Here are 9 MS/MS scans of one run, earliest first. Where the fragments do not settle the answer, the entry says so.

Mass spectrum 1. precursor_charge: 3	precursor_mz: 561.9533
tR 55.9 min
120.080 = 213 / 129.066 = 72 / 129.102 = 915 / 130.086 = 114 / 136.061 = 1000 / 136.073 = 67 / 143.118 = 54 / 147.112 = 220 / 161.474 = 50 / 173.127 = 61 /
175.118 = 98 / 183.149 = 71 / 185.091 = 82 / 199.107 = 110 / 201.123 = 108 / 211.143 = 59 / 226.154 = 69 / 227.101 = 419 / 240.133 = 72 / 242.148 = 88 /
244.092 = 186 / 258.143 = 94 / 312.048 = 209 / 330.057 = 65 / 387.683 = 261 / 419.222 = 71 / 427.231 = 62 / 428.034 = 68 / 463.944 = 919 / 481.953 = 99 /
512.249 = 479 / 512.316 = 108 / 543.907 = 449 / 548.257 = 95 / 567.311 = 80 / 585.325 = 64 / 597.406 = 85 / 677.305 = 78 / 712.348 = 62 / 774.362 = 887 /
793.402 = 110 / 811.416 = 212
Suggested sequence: EKEVVPEVPEEQGSK - near certain
Peak labels: 129.102: y1-H2O, 130.086: y1-NH3, 147.112: y1, 185.091: b3-H2O(2+), 240.133: b2-H2O, 258.143: b2, 387.683: y7(2+), 419.222: y4, 548.257: y5, 567.311: b5-H2O, 585.325: b5, 677.305: y6, 774.362: y7, 793.402: b7-H2O, 811.416: b7

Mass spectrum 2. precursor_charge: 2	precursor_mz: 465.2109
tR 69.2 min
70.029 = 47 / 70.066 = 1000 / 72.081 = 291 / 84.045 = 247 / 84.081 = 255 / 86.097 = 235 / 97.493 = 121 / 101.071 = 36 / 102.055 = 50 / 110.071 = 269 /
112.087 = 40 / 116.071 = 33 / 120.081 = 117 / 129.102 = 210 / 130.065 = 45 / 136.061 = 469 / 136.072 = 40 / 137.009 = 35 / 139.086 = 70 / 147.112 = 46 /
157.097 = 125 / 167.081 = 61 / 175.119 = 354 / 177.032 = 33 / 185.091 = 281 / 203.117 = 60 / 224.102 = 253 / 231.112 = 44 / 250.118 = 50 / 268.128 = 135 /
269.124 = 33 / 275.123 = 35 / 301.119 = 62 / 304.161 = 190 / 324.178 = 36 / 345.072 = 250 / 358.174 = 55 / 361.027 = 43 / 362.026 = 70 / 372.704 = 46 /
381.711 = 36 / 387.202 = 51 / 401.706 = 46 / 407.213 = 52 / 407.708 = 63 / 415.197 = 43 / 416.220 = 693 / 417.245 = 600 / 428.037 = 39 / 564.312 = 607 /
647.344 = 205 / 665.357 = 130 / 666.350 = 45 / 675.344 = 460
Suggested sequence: S[Phospho]PTFLER - very likely; SPT[Phospho]FLER - long shot
The peaks do not settle the modification site.
Peak labels (first sequence): 70.066: immonium P, 84.045: immonium E-H2O, 86.097: immonium L/I, 102.055: immonium E, 112.087: immonium R-NH3, 120.081: immonium F, 167.081: b2-H3PO4, 175.119: y1, 268.128: b3-H3PO4, 304.161: y2, 324.178: y5-H2O(2+), 372.704: y6-H2O(2+), 381.711: y6(2+), 415.197: b4-H3PO4, 416.220: precursor-H3PO4(2+), 417.245: y3, 564.312: y4, 647.344: y5-H2O, 665.357: y5

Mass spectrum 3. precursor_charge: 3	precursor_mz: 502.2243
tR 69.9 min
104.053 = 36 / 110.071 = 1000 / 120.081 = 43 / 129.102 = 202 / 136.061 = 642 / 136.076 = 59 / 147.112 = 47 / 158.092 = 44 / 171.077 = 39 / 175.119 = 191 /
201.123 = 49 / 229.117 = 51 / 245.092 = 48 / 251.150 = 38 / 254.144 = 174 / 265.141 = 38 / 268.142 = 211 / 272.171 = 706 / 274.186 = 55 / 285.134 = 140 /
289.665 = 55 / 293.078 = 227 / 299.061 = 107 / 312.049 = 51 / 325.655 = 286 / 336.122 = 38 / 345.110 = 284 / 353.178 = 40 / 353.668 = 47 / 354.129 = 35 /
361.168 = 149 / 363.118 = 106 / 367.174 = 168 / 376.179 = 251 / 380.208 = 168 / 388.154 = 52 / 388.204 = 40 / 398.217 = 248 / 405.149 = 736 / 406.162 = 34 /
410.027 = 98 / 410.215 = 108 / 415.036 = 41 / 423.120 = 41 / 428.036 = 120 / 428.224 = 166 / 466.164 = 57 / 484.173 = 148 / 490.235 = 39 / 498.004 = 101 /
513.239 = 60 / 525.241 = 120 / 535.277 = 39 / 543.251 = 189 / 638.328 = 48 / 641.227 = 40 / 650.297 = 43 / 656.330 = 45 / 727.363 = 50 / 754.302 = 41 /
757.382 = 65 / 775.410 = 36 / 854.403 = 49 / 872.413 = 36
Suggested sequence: HFLHDTLDSS[Phospho]PR - very likely; HFLHDTLDS[Phospho]SPR - long shot
The peaks do not settle the modification site.
Peak labels (first sequence): 110.071: immonium H, 120.081: immonium F, 158.092: y1-NH3, 175.119: y1, 201.123: internal LD-CO, 229.117: internal LD, 251.150: internal LH, 268.142: b4(2+), 272.171: y2, 285.134: b2, 325.655: b5(2+), 367.174: b6-H2O(2+), 376.179: b6(2+), 380.208: b3-H2O, 398.217: b3, 428.224: y4-H3PO4, 490.235: b8(2+), 535.277: b4, 543.251: y5-H3PO4, 641.227: y5, 650.297: b5, 656.330: y6-H3PO4, 757.382: y7-H3PO4, 872.413: y8-H3PO4

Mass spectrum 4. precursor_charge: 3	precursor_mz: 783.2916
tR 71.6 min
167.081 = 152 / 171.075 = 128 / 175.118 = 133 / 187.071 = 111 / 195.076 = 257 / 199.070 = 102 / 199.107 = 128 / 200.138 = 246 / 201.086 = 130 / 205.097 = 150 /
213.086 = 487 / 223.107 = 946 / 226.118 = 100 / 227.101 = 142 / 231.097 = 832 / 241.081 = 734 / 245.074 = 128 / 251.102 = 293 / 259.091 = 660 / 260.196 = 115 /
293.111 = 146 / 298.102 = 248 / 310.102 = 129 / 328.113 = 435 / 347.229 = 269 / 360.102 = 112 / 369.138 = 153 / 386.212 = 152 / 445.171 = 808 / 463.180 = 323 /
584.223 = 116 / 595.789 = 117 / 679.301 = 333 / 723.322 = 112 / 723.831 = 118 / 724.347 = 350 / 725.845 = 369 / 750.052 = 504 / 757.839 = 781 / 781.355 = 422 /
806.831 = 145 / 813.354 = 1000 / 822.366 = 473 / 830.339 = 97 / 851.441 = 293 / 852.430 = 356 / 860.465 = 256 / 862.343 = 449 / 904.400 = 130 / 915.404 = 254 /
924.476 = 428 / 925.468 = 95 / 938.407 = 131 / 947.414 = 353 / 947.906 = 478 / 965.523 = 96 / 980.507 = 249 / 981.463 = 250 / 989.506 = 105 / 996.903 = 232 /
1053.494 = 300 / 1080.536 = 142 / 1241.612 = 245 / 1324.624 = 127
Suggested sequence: EESYES[Phospho]S[Phospho]GEHESLTM[Oxidation]ESLK - very likely
Peak labels: 231.097: a2, 241.081: b2-H2O, 259.091: b2, 260.196: y2, 328.113: b3-H2O, 347.229: y3, 595.789: y10(2+), 723.322: y13-H3PO4(2+), 724.347: y6, 806.831: y14-H3PO4(2+), 860.465: y8-CH4SO, 924.476: y8, 989.506: y9-CH4SO, 1053.494: y9

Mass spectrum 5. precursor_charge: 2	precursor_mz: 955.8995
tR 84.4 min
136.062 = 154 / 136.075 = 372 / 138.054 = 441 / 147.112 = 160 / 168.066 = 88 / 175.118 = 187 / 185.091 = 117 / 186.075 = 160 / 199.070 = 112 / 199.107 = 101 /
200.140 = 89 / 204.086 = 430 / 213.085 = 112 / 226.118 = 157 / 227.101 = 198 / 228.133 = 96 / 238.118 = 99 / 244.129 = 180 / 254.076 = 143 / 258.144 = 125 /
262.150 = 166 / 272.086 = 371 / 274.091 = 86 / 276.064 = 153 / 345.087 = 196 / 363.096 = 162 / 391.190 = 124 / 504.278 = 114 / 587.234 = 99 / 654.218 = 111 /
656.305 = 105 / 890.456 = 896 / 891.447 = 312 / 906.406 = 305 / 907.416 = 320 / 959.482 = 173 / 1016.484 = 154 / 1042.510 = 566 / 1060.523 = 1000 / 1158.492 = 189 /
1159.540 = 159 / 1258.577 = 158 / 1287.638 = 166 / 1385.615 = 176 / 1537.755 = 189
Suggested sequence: DC[Carbamidomethyl]SYGAVTS[Phospho]PTSTLESR - near certain
Peak labels: 136.075: immonium Y, 175.118: y1, 199.107: internal PT, 228.133: internal GAV, 262.150: y2, 276.064: b2, 345.087: b3-H2O, 363.096: b3, 391.190: y3, 504.278: y4, 654.218: b6, 890.456: y8, 959.482: y9-H3PO4, 1060.523: y10-H3PO4, 1158.492: y10, 1287.638: y13-H3PO4, 1385.615: y13, 1537.755: y15-H3PO4

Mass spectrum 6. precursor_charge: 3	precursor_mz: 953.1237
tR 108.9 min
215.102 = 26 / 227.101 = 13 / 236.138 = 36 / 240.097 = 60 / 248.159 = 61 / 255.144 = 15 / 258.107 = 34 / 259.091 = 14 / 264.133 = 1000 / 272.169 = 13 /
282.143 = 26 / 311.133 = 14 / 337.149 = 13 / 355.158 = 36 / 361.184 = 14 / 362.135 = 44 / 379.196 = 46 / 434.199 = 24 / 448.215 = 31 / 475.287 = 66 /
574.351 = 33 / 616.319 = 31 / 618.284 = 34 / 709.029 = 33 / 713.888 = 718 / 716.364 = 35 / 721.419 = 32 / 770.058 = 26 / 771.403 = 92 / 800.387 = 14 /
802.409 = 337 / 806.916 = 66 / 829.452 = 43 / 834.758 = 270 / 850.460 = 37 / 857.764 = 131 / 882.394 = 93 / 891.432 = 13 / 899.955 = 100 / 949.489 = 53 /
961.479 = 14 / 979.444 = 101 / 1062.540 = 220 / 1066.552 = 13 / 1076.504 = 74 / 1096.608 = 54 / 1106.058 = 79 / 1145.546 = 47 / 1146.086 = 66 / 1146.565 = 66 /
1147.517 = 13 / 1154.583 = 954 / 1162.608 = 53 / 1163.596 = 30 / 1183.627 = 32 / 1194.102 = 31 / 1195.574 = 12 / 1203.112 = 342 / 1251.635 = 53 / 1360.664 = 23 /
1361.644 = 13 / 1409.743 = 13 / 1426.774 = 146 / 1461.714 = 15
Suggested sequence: STS[Phospho]PPPSPEVWADSRSPGIISQASAPR - toss-up; S[Phospho]TSPPPSPEVWADSRSPGIISQASAPR - long shot; ST[Phospho]SPPPSPEVWADSRSPGIISQASAPR - long shot
The peaks do not settle the modification site.
Peak labels (first sequence): 227.101: internal PE, 255.144: y2-NH3, 258.107: b3-H3PO4, 264.133: internal PPS-H2O, 272.169: y2, 282.143: internal PPS, 355.158: b4-H3PO4, 379.196: internal PPPS, 713.888: y14(2+), 716.364: y7, 771.403: y15(2+), 806.916: y16(2+), 829.452: y8, 834.758: y24(3+), 899.955: y17(2+), 949.489: y18(2+), 1062.540: y20(2+), 1096.608: y11, 1106.058: y21(2+), 1146.086: y22-NH3(2+), 1154.583: y22(2+), 1183.627: y12, 1194.102: y23-H2O(2+), 1203.112: y23(2+), 1251.635: y24(2+), 1409.743: y14-NH3, 1426.774: y14

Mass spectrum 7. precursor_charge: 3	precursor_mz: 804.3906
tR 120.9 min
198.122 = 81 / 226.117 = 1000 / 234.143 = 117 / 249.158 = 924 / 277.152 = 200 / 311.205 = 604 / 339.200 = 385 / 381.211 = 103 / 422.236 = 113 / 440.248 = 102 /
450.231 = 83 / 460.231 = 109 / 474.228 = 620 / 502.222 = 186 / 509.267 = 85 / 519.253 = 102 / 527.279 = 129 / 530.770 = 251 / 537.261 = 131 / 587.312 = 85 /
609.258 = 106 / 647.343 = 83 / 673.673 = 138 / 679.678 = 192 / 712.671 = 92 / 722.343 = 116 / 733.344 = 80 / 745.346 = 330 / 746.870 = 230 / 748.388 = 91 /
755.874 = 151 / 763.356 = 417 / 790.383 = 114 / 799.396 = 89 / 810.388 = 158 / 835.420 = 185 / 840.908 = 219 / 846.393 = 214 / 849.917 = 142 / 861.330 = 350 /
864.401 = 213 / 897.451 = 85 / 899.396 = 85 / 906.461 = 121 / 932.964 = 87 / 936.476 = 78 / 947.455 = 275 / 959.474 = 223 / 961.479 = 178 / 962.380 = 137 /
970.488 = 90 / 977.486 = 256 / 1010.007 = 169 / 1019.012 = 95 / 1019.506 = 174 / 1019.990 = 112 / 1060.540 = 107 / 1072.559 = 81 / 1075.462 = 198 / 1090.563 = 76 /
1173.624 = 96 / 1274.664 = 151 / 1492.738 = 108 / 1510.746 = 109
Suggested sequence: YLPGAITSPGEHILTPESS[Phospho]FSK - likely; YLPGAITSPGEHILTPES[Phospho]SFSK - long shot
The peaks do not settle the modification site.
Peak labels (first sequence): 226.117: internal PGA, 234.143: y2, 249.158: a2, 277.152: b2, 339.200: internal LPGA, 381.211: y3, 440.248: internal PGAIT, 450.231: y4-H3PO4, 527.279: internal PGAITS, 537.261: y5-H3PO4, 647.343: internal PGEHIL, 755.874: y14-H3PO4(2+), 763.356: y7-H3PO4, 799.396: y15-H3PO4(2+), 849.917: y16-H3PO4(2+), 861.330: y7, 864.401: y8-H3PO4, 906.461: y17-H3PO4(2+), 962.380: y8, 970.488: y19-H3PO4(2+), 977.486: y9-H3PO4, 1019.012: y20-H3PO4(2+), 1019.506: y20-H3PO4(2+) M+1, 1075.462: y9, 1090.563: y10-H3PO4, 1510.746: y14-H3PO4

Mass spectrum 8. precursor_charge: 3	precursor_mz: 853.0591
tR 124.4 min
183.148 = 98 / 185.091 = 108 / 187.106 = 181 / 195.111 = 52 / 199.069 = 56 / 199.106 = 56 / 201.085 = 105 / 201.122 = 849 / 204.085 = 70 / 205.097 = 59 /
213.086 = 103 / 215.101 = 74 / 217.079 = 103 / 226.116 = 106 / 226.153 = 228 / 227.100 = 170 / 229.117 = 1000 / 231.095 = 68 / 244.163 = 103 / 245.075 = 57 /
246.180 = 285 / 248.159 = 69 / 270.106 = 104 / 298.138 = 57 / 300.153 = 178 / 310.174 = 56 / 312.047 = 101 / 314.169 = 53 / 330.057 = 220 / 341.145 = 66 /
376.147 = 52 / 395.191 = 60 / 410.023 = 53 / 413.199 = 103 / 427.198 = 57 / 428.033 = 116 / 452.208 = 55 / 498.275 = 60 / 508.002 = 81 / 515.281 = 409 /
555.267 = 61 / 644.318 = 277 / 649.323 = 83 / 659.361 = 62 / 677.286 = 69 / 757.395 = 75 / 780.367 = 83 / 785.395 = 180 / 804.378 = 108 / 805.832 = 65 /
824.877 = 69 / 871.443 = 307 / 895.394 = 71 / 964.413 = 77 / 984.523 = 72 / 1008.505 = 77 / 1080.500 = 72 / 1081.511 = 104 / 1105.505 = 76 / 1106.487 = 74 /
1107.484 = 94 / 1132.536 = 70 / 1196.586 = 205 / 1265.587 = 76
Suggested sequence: VEAPSLDVHMDS[Phospho]PDINIEGPDVK - very likely
Peak labels: 185.091: internal PS, 187.106: internal DV-CO, 201.085: internal EA, 201.122: a2, 213.086: internal PD, 215.101: internal DV, 229.117: b2, 246.180: y2, 270.106: internal GPD, 298.138: internal EAP, 300.153: b3, 413.199: internal PSLD, 515.281: y5, 644.318: y6, 649.323: internal PSLDVH, 757.395: y7, 824.877: y15-H3PO4(2+), 871.443: y8, 984.523: y9, 1080.500: y20-H3PO4(2+), 1107.484: b21-H3PO4(2+)

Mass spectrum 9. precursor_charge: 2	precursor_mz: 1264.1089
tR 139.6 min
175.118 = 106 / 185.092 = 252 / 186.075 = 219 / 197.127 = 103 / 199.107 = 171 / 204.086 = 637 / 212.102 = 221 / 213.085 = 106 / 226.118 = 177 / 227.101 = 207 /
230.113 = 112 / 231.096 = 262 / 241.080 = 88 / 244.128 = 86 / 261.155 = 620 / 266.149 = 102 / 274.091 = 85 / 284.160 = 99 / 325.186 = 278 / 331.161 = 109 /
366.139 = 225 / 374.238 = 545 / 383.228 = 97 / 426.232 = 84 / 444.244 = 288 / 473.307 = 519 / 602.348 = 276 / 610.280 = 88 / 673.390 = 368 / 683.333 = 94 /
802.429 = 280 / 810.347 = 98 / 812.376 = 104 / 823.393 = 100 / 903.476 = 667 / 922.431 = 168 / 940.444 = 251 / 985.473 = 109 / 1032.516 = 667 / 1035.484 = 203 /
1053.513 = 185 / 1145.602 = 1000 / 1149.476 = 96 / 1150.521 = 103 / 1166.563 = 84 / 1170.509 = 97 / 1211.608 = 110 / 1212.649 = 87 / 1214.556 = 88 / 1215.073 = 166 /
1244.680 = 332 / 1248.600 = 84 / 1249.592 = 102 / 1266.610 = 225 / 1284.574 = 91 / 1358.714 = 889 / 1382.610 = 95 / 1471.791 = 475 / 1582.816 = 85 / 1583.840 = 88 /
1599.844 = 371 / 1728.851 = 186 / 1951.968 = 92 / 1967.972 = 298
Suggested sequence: LTQTSS[Phospho]TEQLNVLETEAEVLNK - toss-up; LTQTS[Phospho]STEQLNVLETEAEVLNK - toss-up; LTQTSST[Phospho]EQLNVLETEAEVLNK - long shot
The peaks do not settle the modification site.
Peak labels (first sequence): 197.127: b2-H2O, 212.102: internal TQ-H2O, 213.085: internal TE-H2O, 230.113: internal TQ, 231.096: internal TE, 244.128: y2-NH3, 261.155: y2, 325.186: b3-H2O, 331.161: internal TQT, 374.238: y3, 426.232: b4-H2O, 444.244: b4, 473.307: y4, 602.348: y5, 673.390: y6, 802.429: y7, 903.476: y8, 1032.516: y9, 1145.602: y10, 1244.680: y11, 1358.714: y12, 1382.610: b12, 1471.791: y13, 1582.816: y14-NH3, 1599.844: y14

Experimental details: Species listed for the study: Macaca mulatta and Rattus norvegicus. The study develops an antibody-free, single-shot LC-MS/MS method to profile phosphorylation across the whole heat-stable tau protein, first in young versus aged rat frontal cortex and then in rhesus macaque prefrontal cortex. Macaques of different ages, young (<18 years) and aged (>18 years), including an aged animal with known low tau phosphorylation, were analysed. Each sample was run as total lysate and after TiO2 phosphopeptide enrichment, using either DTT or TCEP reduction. The sample: material: dorsolateral prefrontal cortex; time: 7 years of age; age group: young; extract: heat-stable fraction, TiO2 phosphopeptide enrichment. Protein cleavage by trypsin. Acquisition instrument: Q Exactive.